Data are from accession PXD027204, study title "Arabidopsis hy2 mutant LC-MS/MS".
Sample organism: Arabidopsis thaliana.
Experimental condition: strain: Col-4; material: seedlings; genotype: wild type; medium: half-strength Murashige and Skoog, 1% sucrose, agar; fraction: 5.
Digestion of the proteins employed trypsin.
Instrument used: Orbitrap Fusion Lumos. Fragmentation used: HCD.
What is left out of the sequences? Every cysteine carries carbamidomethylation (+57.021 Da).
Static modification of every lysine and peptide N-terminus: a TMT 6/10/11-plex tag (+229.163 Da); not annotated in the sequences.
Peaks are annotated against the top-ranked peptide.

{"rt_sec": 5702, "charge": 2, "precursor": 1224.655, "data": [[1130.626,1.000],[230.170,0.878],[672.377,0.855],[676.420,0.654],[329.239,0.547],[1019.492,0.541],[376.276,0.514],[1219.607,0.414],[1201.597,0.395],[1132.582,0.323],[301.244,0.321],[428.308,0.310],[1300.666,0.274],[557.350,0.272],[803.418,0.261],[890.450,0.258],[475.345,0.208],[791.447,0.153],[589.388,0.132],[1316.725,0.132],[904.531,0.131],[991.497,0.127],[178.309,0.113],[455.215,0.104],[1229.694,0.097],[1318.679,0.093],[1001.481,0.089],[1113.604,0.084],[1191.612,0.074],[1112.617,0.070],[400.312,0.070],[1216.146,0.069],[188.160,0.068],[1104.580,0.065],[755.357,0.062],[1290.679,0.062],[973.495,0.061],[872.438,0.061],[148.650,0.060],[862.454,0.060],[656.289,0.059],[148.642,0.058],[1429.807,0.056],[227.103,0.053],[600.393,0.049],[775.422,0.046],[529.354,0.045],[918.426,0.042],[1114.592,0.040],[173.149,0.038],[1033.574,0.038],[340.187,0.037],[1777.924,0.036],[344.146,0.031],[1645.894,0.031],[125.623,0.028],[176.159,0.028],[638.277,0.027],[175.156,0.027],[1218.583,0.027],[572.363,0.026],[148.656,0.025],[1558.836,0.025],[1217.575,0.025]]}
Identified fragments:
| m/z | ion |
|---|---|
| 227.103 | int. PE |
| 230.170 | cleaved tag |
| 301.244 | a1 |
| 329.239 | b1 |
| 340.187 | int. PEL |
| 344.146 | int. VED |
| 376.276 | y1 |
| 400.312 | a2 |
| 428.308 | b2 |
| 455.215 | int. PELD |
| 475.345 | y2 |
| 529.354 | a3 |
| 557.350 | b3 |
| 572.363 | y3-NH3 |
| 589.388 | y3 |
| 656.289 | int. PELDSN |
| 672.377 | b4 |
| 676.420 | y4 |
| 775.422 | a5 |
| 791.447 | y5 |
| 803.418 | b5 |
| 862.454 | a6 |
| 872.438 | b6-H2O |
| 890.450 | b6 |
| 904.531 | y6 |
| 991.497 | a7 |
| 1001.481 | b7-H2O |
| 1019.492 | b7 |
| 1033.574 | y7 |
| 1104.580 | a8 |
| 1112.617 | y8-H2O |
| 1113.604 | y8-NH3 |
| 1130.626 | y8 |
| 1132.582 | b8 |
| 1191.612 | a9 |
| 1201.597 | b9-H2O |
| 1216.146 | parent-NH3(2+) |
| 1219.607 | b9 |
| 1229.694 | y9 |
| 1290.679 | a10 |
| 1300.666 | b10-H2O |
| 1316.725 | y10 |
| 1318.679 | b10 |
| 1429.807 | y11 |
| 1645.894 | y13 |
Peptide call: VVEDMSELSVPELDSNVK
Assignment confidence: 99%
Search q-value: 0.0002; Precursor neutral mass: 2447.295 Da; Residues whose order the peaks leave open: none